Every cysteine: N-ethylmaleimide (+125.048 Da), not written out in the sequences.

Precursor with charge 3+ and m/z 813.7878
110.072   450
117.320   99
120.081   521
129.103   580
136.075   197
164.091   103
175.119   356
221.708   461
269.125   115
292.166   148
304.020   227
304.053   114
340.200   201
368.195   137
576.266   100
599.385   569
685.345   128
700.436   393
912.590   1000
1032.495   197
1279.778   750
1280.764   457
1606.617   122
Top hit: ASFGNVHGVYKPGNVVLTPTILR - very likely
Modified residues: none | Monoisotopic mass: 2438.3434 Da | Precursor mass error: -0.8 ppm | Explained intensity: 66% | Bond coverage: 7 of 22 | Protein's organism: Escherichia coli | Neutral mass: 2438.342 Da | Cleavage: one end was not made by the enzyme
Peak labels:
110.072	Imm-H
120.081	Imm-F
136.075	Imm-Y
175.119	y1
269.125	internal-PGN
292.166	internal-YK
368.195	internal-PGNV
576.266	b6
599.385	y5
700.436	y6
912.590	y8
1032.495	b10
1279.778	y12

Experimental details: Taxon: Escherichia coli. Sample details: material: periplasmic proteins; medium: M9 medium; mixed: unlabeled and 15N-labeled cells; fraction: 7. Proteins were subjected to digestion with trypsin. The peptide ions were fragmented by HCD; the mass spectrometer was Q Exactive.